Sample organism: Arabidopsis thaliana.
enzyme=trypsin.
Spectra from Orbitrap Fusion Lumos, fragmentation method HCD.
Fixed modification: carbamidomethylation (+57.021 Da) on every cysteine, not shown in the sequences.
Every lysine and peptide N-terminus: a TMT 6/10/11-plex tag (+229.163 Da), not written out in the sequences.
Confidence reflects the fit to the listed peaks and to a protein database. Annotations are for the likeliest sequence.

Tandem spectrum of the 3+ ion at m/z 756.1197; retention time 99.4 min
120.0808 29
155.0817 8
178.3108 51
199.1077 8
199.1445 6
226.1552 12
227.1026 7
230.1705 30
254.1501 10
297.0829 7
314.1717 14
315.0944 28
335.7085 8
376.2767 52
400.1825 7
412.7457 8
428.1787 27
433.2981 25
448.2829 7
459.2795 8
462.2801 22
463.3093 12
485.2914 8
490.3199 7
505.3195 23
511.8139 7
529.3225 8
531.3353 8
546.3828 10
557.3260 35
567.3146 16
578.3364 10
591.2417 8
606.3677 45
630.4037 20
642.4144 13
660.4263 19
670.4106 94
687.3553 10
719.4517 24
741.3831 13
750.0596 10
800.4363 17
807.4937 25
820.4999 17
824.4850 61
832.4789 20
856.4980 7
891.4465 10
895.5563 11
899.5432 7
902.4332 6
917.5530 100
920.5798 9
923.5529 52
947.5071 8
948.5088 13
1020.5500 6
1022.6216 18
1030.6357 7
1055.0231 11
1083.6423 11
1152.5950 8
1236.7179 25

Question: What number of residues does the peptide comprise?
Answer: The peptide is 17 residues long.

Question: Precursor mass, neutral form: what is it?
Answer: 2265.337 Da, calculated as (m/z − 1.00728) × 3.

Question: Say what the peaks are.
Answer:
376.2767: y1
505.3195: y2
606.3677: y3
719.4517: y4
820.4999: y5
917.5530: y6
459.2795: y6^2
1030.6357: y7
557.3260: b3
670.4106: b4
824.4850: b6
923.5529: b7
1022.6216: b8
1236.7179: b10
899.5432: y6-H2O
642.4144: a4
895.5563: a7
155.0817: internal-PG
199.1077: internal-PT
199.1445: internal-VV
254.1501: internal-PGV
314.1717: internal-VVD
567.3146: internal-PGVVVD
230.1705: whole tag

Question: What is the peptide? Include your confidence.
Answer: NVNLPGVVVDLPTLTEK - 99%

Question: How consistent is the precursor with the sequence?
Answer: +1.0 ppm, based on a calculated m/z of 756.1189.

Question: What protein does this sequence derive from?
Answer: Probable pyruvate kinase, cytosolic isozyme (At4g26390, O65595), residues 164 to 180; the same sequence is also encoded elsewhere (other genes: 3).

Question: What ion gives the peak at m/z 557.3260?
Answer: m/z 557.3260: b3, the first 3 residues (NVN), charge 1+.

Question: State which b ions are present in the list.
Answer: b3, b4, b6, b7, b8 and b10.